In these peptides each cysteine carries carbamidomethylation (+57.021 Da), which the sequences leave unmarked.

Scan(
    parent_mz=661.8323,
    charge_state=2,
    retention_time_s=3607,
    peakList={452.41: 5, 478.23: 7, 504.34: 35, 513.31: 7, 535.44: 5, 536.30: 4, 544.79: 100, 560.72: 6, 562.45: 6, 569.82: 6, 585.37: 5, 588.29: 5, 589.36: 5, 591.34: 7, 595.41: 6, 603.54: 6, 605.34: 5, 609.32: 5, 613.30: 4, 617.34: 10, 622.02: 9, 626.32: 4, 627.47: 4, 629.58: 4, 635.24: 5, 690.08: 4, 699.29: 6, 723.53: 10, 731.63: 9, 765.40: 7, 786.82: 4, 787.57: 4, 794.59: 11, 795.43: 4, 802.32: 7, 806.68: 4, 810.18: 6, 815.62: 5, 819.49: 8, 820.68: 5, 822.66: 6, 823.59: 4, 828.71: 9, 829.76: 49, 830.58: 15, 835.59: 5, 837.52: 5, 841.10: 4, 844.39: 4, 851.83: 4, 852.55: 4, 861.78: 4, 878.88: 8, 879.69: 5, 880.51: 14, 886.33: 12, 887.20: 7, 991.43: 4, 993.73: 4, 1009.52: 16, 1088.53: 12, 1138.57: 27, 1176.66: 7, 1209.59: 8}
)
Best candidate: IAEES[Formyl]NFPFIK
Probability: 85%
PTMs: formylation on S5 | Molecular formula: C62H91N13O19 | Calculated monoisotopic mass: 1321.6554 Da | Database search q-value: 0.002
Marked peaks: 504.34 = y4, 765.40 = y6 +NF, 880.51 = y7 +S[Formyl], 1009.52 = y8 +E, 1138.57 = y9 +E, 569.82 = y9²⁺, 1209.59 = y10 +A, 605.34 = y10²⁺, 819.49 = b7, 1176.66 = b10 +PFI, 991.43 = y8-H2O, 802.32 = b7-NH3, 820.68 = b7 M+1

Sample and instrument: Species listed for the study: Mus musculus and Rattus norvegicus. The sample: method: Orbitrap Elite, nanoLC-MS/MS, CID top-10, positive; genotype: wild type; treatment: affinity purification with anti-GluA1-4 antibody mix. Proteins were subjected to digestion with trypsin. Fragmentation was carried out by CID. Low-resolution MS/MS; allow 0.5 m/z on fragment masses.